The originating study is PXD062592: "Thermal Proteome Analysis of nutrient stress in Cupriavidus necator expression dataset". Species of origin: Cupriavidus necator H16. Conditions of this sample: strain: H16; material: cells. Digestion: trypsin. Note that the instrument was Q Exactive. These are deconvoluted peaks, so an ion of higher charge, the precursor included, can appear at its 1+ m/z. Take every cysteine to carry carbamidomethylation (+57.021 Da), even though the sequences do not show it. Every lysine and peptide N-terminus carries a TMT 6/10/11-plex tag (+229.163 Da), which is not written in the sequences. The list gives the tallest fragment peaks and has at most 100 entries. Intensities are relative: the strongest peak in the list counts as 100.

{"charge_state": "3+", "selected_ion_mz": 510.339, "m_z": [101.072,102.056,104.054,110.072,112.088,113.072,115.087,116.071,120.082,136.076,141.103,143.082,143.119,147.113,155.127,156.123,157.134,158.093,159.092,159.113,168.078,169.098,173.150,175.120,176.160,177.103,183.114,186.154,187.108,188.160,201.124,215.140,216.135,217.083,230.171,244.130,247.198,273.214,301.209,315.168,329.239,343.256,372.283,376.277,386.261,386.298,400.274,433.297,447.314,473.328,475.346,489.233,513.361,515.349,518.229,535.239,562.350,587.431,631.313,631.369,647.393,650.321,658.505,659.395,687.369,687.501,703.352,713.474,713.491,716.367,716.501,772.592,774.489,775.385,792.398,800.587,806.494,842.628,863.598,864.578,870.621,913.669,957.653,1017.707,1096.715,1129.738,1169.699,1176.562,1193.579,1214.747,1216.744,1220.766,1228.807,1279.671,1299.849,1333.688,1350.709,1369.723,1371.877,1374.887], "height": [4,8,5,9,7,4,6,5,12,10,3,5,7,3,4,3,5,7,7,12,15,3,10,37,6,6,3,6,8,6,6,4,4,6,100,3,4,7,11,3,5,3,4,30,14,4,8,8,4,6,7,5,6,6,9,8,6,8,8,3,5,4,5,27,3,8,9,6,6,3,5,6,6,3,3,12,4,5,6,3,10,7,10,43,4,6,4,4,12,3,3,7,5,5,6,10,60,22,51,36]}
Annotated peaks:
| m/z | ion |
|---|---|
| 102.06 | immonium E |
| 230.17 | intact tag |
| 273.21 | a1+ |
| 301.21 | b1+ |
| 372.28 | a2+ |
| 376.28 | y1+ |
| 400.27 | b2+ |
| 433.30 | y2+ |
| 513.36 | b3+ |
| 659.40 | y4+ |
| 842.63 | a4+ |
| 870.62 | b4+ |
| 1096.72 | b6+ |
| 1129.74 | y6+ |
| 1228.81 | y7+ |
Leading candidate: AVLKPEGK (0.90)
Elemental formula: C62[13C]12H128N13[15N]3O17
Explained intensity: 25%
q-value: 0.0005
Protein: OmpA family protein (H16_A0788, Q0KDI6)
Position in protein: 107-114
Order not fixed by the main ion series: P5-E6